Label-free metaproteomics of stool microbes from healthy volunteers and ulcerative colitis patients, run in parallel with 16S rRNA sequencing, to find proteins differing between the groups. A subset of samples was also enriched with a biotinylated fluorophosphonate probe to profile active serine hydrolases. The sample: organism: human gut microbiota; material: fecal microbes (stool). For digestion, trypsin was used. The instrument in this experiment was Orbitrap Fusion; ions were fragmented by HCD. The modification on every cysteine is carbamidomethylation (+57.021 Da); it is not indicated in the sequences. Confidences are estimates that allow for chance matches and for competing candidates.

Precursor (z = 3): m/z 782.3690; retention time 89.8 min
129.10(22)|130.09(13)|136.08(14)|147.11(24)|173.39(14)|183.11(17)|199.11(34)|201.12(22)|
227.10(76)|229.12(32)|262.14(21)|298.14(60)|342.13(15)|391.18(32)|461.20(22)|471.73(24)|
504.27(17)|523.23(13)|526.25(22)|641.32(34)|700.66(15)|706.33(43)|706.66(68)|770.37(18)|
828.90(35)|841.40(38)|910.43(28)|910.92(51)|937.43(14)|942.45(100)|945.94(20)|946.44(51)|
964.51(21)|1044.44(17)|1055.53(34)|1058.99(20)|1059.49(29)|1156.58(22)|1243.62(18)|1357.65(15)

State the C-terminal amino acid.
Lysine, i.e. K.

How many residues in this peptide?
Residues: 21.

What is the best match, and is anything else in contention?
LDPEAYGNQNSTITAEHIEDK
Confidence in the match: 99%

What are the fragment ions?
ion	m/z
y1-H2O	129.10
y1-NH3	130.09
imm(Y)	136.08
y1	147.11
internal PE-CO	199.11
a2	201.12
internal PE	227.10
b2	229.12
y2	262.14
internal PEA	298.14
internal DPE	342.13
y3	391.18
internal PEAY	461.20
y8²⁺	471.73
y4	504.27
b5	526.25
y5	641.32
y19³⁺	706.33
y19³⁺ 13C	706.66
y6	770.37
y15²⁺	828.90
y7	841.40
y16²⁺	910.43
y16²⁺ 13C	910.92
y17-NH3²⁺	937.43
y8	942.45
y17²⁺	945.94
y9	1055.53
y19²⁺	1058.99
y19²⁺ 13C	1059.49
y10	1156.58
y11	1243.62
y12	1357.65